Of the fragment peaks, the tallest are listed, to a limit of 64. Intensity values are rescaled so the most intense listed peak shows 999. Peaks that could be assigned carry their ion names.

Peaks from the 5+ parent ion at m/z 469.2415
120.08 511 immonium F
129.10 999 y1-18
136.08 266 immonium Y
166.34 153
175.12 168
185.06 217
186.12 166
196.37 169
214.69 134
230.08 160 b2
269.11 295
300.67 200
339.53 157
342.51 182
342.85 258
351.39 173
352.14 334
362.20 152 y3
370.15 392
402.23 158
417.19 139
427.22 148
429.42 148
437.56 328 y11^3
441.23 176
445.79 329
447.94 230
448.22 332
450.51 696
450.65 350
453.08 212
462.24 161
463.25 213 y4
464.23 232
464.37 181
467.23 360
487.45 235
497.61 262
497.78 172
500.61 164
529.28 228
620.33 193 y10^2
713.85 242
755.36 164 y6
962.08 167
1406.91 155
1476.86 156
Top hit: DNFKAKNVDAKNKNYETQSK (90%)
PTMs: none
Calculated mass: 2341.1662 Da
Error: +2.1 ppm
Intensity explained: 26%
Bonds covered: 6 of 19
Protein: Uncharacterized protein LOC113495061 isoform X1 (LOC113495061, A0A7E5VME9)
Observed mass: 2341.171 Da

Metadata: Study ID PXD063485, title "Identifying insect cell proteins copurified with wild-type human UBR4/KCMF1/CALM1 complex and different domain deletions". The sample derives from Trichoplusia ni. The sample: strain: High Five cells; material: purified recombinant human UBR4/KCMF1/CALM1 complex with copurified insect proteins; extract: HisTrap affinity and size-exclusion purification. For digestion, Asp-N was used. Acquired on Orbitrap Exploris 480 with HCD.